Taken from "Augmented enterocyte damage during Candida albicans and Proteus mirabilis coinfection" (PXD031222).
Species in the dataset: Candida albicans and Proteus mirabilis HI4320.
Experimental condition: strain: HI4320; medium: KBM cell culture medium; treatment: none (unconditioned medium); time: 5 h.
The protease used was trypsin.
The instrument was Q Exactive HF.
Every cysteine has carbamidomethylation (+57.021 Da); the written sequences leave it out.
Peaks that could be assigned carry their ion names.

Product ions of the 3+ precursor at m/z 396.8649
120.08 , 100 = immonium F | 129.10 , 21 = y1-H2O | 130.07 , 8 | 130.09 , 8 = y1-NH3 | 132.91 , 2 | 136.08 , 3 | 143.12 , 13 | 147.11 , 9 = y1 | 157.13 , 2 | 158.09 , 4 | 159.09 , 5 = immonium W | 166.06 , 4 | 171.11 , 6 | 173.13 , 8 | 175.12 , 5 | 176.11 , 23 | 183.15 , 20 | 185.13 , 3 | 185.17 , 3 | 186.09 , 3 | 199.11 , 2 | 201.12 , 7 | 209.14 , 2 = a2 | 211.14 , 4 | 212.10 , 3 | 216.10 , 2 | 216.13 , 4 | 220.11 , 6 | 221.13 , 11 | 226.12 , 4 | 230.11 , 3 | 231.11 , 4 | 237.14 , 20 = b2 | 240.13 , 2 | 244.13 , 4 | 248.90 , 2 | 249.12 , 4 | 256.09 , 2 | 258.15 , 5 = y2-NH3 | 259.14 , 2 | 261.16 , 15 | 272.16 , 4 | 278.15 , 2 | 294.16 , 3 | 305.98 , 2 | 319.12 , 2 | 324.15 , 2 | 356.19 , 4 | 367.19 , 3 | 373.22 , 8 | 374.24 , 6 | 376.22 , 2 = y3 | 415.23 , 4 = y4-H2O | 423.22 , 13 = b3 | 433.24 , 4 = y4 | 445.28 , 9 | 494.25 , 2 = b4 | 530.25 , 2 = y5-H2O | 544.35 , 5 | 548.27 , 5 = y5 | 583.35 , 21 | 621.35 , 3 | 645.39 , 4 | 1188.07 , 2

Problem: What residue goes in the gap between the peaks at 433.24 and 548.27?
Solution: That is a gap of 115.03, so it matches aspartate (D) (residue mass 115.03).

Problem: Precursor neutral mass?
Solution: That works out to 1187.573 Da: (m/z − 1.00728) × 3.

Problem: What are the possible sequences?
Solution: VHWAFDGTQK (99%)
Probable co-eluting peptide: FTVALNK [z=2] - 249.12 -> b2 | 261.16 -> y2 | 374.24 -> y3 | 445.28 -> y4 | 544.35 -> y5 | 645.39 -> y6